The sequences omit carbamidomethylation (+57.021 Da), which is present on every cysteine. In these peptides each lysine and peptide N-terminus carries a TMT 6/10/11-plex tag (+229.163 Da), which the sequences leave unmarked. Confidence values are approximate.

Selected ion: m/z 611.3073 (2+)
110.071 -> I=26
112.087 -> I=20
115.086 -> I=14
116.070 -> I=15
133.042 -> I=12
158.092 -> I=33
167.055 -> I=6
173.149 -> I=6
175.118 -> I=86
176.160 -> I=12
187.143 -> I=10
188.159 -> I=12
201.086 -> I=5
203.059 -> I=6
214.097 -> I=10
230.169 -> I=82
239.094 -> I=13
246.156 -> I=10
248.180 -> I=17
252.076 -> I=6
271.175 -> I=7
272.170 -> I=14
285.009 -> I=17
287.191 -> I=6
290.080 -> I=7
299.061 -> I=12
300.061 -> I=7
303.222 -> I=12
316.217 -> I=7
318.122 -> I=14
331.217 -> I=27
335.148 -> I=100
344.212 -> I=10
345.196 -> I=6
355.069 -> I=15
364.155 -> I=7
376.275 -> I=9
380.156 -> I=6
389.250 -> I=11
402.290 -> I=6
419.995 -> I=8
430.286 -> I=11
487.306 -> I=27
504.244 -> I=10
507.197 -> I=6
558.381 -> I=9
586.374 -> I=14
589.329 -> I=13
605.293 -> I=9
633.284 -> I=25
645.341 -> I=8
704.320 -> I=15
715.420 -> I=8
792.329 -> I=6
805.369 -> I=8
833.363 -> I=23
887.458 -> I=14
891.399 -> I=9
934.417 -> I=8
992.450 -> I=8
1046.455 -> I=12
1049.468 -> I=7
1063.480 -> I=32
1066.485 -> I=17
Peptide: NCEAETLR
How sure: 99%
Modifications: only the fixed ones
Monoisotopic mass: 1220.6022 Da
Error: -1.8 ppm
Explained intensity: 37%
Species: Homo sapiens
Neutral mass: 1220.600 Da
Order not fixed by the main ion series: none
Identified fragments:
mz,ion
175.118,y1
230.169,intact tag
158.092,y1-NH3
633.284,b3
833.363,b5
112.087,imm R-NH3
704.320,b4
589.329,y5
133.042,imm C(cam)
389.250,y3
344.212,b1
504.244,b2
605.293,a3
934.417,b6
805.369,a5
271.175,y2-NH3
316.217,a1

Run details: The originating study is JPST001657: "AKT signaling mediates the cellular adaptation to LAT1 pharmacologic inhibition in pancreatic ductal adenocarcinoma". The biological material was derived from Homo sapiens. Recorded for this sample: strain: MIA PaCa-2; material: cells. Proteolysis: trypsin. Acquired on Q Exactive.